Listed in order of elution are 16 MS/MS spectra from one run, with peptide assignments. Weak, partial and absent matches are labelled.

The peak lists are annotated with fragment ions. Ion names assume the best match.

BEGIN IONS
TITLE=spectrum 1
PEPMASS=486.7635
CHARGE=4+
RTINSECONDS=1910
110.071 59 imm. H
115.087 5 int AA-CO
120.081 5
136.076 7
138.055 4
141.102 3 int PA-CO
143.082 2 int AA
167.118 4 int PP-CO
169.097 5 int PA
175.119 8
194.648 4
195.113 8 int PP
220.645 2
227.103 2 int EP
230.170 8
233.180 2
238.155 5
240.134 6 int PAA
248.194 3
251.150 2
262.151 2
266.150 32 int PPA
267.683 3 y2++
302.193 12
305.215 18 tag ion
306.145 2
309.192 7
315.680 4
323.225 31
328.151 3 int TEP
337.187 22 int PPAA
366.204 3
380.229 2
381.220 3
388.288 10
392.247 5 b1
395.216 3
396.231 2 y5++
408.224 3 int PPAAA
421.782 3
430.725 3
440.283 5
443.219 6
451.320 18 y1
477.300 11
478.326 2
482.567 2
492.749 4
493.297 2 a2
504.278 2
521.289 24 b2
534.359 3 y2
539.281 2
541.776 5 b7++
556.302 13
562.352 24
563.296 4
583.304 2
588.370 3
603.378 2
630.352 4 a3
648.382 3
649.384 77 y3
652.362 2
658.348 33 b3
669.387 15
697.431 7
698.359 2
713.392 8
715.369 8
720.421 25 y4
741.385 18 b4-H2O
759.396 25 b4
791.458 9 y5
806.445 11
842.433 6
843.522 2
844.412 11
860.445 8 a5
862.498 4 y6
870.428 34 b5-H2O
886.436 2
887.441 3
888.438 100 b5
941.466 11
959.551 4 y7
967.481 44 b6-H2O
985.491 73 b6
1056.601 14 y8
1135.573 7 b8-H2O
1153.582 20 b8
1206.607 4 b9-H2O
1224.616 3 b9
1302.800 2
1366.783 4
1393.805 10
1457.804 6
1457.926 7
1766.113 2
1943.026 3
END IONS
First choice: (tmtpro)-SEHTEPPAAADT(-h2o)K(tmtpro)
Confidence: fairly confident
Modifications: a TMTpro tag on the N-terminus, dehydration on T12 and a TMTpro tag on K13
Taxon: Rattus norvegicus

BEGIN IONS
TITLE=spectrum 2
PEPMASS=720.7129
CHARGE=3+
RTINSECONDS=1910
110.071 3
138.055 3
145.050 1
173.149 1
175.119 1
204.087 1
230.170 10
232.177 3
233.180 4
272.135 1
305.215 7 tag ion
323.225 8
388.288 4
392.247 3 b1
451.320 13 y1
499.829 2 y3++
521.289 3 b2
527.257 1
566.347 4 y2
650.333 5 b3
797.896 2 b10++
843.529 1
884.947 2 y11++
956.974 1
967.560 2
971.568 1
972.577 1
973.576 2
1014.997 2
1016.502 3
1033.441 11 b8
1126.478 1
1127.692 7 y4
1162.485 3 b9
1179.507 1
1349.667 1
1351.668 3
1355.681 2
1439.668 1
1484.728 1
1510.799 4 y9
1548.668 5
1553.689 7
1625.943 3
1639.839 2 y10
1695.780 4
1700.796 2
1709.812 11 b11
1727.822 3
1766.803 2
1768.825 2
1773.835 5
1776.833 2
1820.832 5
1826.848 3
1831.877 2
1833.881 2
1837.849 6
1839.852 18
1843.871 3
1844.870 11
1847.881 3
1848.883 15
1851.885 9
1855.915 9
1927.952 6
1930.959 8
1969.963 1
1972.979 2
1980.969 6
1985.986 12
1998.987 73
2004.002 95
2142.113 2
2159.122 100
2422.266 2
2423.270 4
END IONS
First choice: (tmtpro)-SEEGGD(-h2o)GDEK(tmtpro)DK(tmtpro)
Confidence: doubtful
Other candidates: (tmtpro)-SEEGGDGD(-h2o)EK(tmtpro)DK(tmtpro) - doubtful
The doubt is over which residue is modified.

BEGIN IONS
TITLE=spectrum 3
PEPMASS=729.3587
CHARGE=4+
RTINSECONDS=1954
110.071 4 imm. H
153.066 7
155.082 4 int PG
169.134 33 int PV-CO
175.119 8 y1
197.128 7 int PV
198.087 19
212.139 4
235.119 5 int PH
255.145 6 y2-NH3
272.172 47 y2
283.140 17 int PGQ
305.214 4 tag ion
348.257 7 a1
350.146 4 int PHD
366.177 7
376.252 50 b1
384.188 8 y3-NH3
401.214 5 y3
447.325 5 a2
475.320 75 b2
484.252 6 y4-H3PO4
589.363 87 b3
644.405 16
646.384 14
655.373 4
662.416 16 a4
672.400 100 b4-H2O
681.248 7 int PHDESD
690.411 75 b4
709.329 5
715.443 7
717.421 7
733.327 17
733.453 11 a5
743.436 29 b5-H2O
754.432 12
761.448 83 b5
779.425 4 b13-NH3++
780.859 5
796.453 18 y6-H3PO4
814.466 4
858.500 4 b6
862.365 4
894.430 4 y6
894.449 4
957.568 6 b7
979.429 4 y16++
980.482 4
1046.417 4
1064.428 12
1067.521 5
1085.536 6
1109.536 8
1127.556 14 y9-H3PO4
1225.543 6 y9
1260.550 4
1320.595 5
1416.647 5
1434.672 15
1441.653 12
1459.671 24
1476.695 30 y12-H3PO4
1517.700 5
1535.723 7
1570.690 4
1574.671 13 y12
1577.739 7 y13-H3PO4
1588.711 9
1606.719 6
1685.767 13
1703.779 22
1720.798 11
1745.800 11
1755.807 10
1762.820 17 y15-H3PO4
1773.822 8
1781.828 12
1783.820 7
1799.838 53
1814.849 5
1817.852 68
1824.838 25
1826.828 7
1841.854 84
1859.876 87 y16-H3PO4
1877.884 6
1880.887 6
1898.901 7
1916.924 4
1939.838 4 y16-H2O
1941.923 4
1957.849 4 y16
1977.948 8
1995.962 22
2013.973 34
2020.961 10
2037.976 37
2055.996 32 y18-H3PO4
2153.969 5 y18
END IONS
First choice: (tmtpro)-AVNTAPVPGQTPHDESDRRT(ph)EPR
Confidence: fairly confident
Other candidates: (tmtpro)-AVNTAPVPGQTPHDES(ph)DRRTEPR - doubtful
The doubt is over which residue is modified.
Modifications: a TMTpro tag on the N-terminus and phosphorylation on T20
Taxon: Rattus norvegicus

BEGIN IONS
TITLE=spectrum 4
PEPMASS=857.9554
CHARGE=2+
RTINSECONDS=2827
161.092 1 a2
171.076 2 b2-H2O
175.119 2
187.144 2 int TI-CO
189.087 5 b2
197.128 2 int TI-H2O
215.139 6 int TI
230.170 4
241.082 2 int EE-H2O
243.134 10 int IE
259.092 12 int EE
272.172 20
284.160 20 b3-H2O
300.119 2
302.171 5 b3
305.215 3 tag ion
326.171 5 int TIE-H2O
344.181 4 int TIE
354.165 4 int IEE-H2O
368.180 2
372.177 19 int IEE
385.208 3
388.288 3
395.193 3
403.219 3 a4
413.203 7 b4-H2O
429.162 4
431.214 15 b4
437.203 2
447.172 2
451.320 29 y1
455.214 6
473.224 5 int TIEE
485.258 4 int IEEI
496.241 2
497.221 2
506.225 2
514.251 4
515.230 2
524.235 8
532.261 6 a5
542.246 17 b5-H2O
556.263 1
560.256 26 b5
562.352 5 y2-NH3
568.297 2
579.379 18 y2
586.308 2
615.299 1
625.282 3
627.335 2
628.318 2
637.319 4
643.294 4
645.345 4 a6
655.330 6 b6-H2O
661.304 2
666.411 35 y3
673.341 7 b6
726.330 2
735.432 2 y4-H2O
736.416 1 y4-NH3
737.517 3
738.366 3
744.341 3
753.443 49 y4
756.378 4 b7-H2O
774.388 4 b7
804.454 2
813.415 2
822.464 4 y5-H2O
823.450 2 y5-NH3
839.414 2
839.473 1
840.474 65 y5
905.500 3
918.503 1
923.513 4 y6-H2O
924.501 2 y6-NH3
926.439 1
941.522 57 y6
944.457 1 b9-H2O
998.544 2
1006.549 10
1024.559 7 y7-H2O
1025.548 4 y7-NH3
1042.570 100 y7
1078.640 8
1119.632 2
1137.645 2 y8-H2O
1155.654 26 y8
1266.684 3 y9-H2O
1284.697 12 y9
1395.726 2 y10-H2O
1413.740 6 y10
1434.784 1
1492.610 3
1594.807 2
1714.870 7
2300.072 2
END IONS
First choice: STIEEITTSSSQK(tmtpro)
Confidence: confident
Modifications: a TMTpro tag on K13
Taxon: Rattus norvegicus

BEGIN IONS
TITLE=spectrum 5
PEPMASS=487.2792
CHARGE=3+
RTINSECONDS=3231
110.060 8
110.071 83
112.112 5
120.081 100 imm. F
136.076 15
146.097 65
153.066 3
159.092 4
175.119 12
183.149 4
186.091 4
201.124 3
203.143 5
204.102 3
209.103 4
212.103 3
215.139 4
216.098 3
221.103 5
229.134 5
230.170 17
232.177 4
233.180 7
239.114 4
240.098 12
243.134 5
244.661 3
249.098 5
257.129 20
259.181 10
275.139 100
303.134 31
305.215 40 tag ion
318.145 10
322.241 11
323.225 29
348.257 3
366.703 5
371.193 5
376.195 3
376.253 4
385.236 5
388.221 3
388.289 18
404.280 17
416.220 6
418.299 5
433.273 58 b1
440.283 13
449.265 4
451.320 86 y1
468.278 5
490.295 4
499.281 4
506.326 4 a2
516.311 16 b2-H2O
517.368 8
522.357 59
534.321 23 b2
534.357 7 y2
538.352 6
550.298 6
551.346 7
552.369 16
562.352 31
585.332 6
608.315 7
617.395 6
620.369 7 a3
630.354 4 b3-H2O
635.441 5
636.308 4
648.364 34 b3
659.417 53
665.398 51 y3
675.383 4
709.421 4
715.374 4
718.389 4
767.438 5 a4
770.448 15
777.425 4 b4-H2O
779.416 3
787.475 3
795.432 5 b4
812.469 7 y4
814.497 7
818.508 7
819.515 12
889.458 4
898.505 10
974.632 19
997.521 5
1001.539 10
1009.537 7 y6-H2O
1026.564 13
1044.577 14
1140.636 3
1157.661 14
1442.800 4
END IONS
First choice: (tmtpro)-QTNFMT(-h2o)K(tmtpro)
Confidence: tentative

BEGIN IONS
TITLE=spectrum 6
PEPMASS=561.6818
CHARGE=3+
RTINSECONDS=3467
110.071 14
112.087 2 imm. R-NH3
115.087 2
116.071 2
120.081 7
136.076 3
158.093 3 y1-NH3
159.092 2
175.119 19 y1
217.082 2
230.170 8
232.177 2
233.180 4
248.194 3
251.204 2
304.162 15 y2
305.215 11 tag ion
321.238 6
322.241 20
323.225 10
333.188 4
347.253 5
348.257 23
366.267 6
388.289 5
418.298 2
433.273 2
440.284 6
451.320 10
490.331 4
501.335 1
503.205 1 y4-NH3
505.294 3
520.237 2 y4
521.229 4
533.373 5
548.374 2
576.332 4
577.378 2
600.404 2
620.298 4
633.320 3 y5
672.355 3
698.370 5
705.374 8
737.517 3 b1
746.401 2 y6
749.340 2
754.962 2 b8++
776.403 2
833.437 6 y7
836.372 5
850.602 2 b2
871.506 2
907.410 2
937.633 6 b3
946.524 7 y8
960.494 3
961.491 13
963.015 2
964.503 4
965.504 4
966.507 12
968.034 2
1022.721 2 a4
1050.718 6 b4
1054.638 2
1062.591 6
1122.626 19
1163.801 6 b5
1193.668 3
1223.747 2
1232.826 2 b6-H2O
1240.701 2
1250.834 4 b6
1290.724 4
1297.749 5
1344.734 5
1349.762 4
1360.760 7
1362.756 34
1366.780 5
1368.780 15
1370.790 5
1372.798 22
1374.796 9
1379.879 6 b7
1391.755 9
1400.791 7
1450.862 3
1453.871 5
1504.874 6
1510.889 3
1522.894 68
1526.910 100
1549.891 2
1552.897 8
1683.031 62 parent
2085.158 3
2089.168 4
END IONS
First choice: (tmtpro)-K(tmtpro)LSILSEER
Confidence: fairly confident
Modifications: a TMTpro tag on the N-terminus and a TMTpro tag on K1

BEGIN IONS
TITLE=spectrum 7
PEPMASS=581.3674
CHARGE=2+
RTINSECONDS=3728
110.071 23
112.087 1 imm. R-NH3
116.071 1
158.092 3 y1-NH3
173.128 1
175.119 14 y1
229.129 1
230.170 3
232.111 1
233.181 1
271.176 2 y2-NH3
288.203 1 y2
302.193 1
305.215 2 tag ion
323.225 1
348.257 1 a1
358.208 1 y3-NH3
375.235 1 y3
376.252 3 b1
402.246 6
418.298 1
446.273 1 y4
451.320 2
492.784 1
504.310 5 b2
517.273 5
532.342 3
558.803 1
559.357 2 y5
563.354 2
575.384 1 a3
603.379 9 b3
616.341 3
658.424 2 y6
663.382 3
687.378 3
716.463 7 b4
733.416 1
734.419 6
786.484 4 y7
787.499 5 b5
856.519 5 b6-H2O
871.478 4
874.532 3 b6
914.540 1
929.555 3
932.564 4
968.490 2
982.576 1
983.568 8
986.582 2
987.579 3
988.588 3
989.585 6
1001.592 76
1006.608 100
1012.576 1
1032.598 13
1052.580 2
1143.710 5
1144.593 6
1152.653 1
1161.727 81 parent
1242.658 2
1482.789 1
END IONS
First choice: (tmtpro)-AQVLASLR
Confidence: fairly confident
Modifications: a TMTpro tag on the N-terminus

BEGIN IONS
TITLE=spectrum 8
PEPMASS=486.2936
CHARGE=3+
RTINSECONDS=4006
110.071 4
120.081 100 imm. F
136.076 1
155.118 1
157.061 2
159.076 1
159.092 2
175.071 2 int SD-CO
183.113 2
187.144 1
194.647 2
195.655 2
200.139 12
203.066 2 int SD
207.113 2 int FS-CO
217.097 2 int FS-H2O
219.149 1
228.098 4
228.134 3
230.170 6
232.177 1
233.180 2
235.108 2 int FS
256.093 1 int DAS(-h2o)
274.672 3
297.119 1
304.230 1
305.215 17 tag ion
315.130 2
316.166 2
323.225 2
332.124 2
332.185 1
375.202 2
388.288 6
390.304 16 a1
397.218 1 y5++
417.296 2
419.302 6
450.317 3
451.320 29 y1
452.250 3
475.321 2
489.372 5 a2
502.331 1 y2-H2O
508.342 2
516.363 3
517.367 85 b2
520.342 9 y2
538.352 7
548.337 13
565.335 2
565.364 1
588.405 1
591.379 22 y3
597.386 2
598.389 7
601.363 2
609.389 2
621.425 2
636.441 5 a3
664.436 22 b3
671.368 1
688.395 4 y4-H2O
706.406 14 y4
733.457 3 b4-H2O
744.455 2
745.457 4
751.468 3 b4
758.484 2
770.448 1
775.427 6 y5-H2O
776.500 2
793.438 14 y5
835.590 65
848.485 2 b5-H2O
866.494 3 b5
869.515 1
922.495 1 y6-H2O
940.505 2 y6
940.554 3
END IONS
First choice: (tmtpro)-IVFSDAS(-h2o)K(tmtpro)
Confidence: leaning
Other candidates: (tmtpro)-IVFSD(-h2o)ASK(tmtpro) - doubtful
The doubt is over which residue is modified.
Taxon: Rattus norvegicus

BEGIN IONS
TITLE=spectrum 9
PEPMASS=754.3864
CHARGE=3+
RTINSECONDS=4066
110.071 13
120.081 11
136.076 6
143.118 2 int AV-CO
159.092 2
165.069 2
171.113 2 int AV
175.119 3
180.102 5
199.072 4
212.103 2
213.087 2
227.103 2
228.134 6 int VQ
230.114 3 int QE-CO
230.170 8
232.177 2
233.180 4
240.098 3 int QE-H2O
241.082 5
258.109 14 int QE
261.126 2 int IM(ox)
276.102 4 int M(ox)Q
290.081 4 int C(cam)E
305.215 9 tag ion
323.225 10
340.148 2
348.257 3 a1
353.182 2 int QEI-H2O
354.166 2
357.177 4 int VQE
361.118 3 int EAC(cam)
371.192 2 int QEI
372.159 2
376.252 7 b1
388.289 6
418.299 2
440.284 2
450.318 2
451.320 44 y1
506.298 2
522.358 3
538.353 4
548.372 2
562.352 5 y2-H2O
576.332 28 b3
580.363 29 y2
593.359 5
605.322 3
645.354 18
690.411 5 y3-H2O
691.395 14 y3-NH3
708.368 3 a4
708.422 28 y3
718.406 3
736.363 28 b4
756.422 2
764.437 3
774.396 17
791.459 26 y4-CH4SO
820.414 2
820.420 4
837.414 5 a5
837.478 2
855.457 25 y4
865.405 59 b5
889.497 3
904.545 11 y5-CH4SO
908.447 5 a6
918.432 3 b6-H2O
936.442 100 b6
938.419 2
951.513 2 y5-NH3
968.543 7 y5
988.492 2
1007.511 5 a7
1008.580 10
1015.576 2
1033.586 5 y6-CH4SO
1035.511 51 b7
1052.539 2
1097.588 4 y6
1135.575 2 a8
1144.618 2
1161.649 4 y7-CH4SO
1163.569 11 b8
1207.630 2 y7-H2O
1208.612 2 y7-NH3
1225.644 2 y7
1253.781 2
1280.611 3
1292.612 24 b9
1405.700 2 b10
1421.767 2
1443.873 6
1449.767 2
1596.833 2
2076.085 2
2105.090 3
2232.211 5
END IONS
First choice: (tmtpro)-AEAC(cam)EAVQEIM(ox)QEK(tmtpro) as its M+1 isotope
Confidence: confident
Modifications: a TMTpro tag on the N-terminus, carbamidomethylation on C4, oxidation on M11 and a TMTpro tag on K14
Taxon: Rattus norvegicus

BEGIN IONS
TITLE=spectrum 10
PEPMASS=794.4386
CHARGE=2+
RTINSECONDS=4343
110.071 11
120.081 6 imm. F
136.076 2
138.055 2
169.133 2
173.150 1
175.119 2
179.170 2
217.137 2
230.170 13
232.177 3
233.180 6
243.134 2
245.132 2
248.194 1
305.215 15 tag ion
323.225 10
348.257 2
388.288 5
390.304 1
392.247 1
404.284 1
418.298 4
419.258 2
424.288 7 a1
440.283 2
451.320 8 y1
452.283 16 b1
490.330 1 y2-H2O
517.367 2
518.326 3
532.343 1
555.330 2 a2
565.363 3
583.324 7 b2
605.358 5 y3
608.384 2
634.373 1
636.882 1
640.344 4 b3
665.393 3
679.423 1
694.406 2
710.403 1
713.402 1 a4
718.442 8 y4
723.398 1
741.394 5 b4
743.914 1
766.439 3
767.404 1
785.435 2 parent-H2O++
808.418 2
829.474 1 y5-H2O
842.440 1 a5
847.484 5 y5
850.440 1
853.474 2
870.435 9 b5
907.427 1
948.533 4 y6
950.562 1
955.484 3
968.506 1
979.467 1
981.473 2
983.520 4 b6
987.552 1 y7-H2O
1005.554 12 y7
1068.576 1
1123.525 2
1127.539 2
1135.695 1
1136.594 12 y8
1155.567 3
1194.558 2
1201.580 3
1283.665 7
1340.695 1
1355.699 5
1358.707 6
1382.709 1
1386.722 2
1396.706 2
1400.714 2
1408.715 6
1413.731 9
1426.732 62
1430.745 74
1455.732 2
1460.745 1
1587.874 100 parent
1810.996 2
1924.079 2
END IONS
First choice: (tmtpro)-FMGTELN(-nh3)GK(tmtpro)
Confidence: leaning

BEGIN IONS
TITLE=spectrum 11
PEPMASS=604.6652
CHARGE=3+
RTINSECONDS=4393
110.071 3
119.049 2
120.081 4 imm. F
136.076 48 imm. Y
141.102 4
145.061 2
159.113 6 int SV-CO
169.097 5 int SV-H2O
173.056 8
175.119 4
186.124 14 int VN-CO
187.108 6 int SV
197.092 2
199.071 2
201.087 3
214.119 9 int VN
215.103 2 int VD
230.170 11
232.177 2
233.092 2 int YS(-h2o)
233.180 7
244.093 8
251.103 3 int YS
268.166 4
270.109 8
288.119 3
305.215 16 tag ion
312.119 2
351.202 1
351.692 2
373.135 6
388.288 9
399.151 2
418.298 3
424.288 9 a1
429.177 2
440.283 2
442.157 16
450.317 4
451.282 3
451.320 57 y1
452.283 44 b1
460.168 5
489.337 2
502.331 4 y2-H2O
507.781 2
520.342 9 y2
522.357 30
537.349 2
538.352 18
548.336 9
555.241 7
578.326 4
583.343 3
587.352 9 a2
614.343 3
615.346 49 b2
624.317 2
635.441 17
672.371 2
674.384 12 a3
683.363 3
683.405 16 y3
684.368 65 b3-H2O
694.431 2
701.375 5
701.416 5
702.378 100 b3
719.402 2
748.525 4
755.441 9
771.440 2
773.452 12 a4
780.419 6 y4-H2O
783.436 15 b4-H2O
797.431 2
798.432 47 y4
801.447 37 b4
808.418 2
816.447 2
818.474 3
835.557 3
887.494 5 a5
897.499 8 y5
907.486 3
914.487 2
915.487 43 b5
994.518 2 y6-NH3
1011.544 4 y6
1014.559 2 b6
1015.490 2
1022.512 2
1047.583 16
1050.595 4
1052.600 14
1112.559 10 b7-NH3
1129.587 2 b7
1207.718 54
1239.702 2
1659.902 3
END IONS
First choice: (tmtpro)-FYSVNVDYS(-h2o)K(tmtpro)
Confidence: leaning
Other candidates: (tmtpro)-FYSVNVD(-h2o)YSK(tmtpro) - doubtful
The doubt is over which residue is modified.

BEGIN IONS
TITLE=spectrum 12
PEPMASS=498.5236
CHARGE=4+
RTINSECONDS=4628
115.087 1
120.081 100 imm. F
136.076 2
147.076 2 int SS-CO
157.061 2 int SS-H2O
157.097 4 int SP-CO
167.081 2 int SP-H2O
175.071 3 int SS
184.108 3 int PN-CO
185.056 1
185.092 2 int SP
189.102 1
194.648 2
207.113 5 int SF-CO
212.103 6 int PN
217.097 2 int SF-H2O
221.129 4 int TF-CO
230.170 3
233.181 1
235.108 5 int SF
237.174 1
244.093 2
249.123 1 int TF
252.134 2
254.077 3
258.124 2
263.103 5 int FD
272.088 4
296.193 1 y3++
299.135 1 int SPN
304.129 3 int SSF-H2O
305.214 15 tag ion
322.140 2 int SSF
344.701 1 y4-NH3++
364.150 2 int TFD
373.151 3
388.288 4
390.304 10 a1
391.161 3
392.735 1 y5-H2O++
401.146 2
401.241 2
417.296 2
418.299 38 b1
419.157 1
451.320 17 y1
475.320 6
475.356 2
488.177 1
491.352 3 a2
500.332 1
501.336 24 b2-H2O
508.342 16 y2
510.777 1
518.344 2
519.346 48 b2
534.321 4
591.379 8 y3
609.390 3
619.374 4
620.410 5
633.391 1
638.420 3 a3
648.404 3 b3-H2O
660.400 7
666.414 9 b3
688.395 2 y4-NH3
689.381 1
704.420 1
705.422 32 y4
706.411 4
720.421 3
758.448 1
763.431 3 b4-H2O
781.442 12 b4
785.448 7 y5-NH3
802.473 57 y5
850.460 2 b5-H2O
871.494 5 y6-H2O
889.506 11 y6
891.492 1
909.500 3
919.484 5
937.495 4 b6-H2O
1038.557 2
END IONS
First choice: (tmtpro)-LTFDSSFSPNT(-h2o)GK(tmtpro)
Confidence: fairly confident
Modifications: a TMTpro tag on the N-terminus, dehydration on T11 and a TMTpro tag on K13
Taxon: Rattus norvegicus

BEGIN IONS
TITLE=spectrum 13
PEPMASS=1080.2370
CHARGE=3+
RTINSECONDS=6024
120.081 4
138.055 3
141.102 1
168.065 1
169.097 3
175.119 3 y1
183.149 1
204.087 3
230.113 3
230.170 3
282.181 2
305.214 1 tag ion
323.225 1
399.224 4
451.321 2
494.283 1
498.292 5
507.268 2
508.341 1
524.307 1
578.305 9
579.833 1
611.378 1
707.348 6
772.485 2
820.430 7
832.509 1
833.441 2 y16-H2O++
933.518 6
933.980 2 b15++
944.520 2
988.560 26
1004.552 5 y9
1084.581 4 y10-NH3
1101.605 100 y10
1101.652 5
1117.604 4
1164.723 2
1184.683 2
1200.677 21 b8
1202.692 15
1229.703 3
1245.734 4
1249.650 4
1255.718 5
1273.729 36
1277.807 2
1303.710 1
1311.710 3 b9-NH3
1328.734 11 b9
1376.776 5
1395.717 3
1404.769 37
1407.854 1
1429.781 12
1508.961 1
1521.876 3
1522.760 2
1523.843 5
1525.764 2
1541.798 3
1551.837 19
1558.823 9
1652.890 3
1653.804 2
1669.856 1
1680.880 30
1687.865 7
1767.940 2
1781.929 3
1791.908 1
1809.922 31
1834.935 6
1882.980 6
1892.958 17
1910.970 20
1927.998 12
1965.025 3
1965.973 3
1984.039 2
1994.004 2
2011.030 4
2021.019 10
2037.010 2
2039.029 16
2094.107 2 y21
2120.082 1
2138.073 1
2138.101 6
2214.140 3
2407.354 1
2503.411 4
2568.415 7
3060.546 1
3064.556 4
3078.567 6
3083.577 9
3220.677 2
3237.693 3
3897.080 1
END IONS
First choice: (tmtpro)-QEQLSPRGQAGPPESLGVPTAQETSVLR as its M+2 isotope
Confidence: tentative
Other candidates: (tmtpro)-QEQ(deam)LSPRGQAGPPESLGVPTAQETSVLR as its M+1 isotope - doubtful; (tmtpro)-QEQLSPRGQ(deam)AGPPESLGVPTAQETSVLR as its M+1 isotope - doubtful
Deamidation and a 13C precursor both add about 1 Da.

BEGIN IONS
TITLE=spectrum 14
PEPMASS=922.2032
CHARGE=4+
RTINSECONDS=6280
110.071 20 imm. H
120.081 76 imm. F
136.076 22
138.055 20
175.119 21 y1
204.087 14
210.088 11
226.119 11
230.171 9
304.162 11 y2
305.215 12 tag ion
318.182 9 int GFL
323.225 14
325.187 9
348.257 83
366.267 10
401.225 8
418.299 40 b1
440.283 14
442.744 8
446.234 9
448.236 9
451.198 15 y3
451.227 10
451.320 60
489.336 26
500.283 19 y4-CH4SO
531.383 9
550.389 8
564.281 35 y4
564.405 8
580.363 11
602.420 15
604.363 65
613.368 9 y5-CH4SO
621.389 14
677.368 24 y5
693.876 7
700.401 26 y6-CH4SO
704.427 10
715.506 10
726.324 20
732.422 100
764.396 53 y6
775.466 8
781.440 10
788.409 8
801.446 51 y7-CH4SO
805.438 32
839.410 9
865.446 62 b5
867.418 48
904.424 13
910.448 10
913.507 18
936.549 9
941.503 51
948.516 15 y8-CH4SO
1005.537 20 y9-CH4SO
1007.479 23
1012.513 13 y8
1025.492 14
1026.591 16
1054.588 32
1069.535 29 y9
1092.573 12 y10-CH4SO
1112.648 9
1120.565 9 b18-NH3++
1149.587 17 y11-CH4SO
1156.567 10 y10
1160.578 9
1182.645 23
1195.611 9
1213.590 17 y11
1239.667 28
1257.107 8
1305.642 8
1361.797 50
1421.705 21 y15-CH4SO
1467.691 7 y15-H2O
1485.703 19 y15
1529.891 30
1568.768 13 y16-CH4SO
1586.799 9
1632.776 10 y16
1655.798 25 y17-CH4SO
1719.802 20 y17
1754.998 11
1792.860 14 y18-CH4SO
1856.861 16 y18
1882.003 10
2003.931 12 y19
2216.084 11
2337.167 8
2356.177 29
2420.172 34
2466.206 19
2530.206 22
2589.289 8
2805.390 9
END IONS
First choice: (tmtpro)-LTDAC(cam)SGLQ(deam)GFLIFHSFGGGTGSGFTSLLM(ox)ER as its M+1 isotope
Confidence: leaning
Other candidates: (tmtpro)-LTDAC(cam)SGLQGFLIFHSFGGGTGSGFTSLLM(ox)ER as its M+2 isotope - doubtful
Deamidation and a 13C precursor both add about 1 Da.

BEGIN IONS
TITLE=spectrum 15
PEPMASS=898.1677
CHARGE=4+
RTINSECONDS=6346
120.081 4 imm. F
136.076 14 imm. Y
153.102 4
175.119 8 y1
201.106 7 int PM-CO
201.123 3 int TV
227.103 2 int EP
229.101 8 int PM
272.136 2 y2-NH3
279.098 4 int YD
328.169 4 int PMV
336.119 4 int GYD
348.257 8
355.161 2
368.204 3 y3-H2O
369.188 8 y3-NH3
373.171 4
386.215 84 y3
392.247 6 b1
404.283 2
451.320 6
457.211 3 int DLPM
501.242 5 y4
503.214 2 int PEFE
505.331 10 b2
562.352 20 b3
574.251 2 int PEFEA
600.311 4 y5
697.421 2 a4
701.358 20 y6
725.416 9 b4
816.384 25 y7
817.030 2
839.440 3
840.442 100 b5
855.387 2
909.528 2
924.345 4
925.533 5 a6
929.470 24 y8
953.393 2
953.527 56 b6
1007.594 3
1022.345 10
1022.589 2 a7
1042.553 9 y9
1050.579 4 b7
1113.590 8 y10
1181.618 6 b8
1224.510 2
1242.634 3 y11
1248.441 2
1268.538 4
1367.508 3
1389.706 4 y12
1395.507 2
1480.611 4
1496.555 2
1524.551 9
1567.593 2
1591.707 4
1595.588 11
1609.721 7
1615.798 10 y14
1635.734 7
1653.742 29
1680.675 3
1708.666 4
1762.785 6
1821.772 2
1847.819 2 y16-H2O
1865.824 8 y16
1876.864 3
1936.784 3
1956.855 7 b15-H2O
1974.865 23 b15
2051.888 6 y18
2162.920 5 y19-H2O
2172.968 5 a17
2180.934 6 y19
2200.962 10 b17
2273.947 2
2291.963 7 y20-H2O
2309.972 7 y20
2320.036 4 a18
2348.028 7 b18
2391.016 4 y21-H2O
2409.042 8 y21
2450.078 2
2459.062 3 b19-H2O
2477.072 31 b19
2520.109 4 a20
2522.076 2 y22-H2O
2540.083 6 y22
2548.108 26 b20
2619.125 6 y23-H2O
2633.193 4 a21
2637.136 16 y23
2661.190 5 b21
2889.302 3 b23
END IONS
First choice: (tmtpro)-SLGYDLPMVEEGEPDPEFEAILDTVDPNR + a calcium ion in place of two protons (+37.947 Da) (site open)
Confidence: fairly confident

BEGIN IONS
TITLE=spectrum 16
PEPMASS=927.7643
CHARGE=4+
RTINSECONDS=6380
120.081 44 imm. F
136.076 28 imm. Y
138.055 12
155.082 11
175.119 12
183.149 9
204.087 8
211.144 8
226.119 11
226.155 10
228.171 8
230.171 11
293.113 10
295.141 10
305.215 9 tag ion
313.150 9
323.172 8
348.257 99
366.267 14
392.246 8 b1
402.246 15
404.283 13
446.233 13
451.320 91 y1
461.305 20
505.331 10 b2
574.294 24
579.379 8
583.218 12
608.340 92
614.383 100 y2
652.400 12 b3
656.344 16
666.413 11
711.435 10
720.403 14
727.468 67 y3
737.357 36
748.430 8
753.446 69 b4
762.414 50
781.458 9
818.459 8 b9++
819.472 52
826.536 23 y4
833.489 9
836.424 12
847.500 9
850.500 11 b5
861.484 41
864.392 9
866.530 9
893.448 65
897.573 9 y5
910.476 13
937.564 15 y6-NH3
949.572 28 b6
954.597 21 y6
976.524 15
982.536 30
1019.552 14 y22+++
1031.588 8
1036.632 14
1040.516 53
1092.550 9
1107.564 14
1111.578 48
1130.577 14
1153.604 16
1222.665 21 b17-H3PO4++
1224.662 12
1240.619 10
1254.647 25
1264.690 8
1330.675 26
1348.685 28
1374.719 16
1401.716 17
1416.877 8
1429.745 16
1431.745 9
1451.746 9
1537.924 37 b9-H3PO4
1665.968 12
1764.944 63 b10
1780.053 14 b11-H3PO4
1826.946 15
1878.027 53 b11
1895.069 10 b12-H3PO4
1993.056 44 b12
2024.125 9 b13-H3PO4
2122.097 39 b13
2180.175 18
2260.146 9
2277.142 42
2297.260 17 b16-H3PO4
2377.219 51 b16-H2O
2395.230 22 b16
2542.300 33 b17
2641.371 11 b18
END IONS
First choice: (tmtpro)-SIFTPVS(ph)SK(tmtpro)ELDESSVFVLGAVLYK(tmtpro)
Confidence: tentative
Other candidates: (tmtpro)-SIFTPVSS(ph)K(tmtpro)ELDESSVFVLGAVLYK(tmtpro) - doubtful
The doubt is over which residue is modified.
Taxon: Rattus norvegicus

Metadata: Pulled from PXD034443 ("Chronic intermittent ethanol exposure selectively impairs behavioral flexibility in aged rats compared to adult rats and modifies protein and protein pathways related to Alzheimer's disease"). Sampled organism(s): Rattus norvegicus. Sample conditions: material: hippocampus; time: young adult (8 weeks old at start); tmt mix: ethanol gavage and water gavage rats; fraction: 12. Peptides were generated by digestion with trypsin. Measurements were performed with Q Exactive HF as the instrument.